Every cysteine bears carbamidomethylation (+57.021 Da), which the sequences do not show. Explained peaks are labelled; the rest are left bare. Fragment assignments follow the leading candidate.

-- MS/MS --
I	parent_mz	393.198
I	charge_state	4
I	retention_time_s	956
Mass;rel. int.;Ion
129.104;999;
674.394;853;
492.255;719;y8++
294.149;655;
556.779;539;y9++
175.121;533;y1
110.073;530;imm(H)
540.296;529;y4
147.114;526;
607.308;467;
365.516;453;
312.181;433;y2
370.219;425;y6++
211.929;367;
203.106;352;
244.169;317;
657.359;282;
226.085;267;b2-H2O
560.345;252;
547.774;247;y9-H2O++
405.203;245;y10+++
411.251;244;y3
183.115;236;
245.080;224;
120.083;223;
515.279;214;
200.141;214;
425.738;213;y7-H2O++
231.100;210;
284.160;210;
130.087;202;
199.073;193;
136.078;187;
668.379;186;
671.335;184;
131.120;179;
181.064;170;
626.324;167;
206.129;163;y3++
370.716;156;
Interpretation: ENITEDEAKEVHR
Probability correct: 0.99
Modifications: none
Formula: C64H104N20O26
Explained intensity: 37%
Cleavages seen: 8 of 12
Order not fixed by the main ion series: E1-I3, D6-E7, A8-K9

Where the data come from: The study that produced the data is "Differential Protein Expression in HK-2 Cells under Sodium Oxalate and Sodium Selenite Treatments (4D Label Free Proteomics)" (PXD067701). The biological material was derived from Homo sapiens. Conditions of this sample: strain: HK-2; material: cells; treatment: sodium oxalate. Protein cleavage by trypsin. Acquisition details: instrument Q Exactive, fragmentation HCD.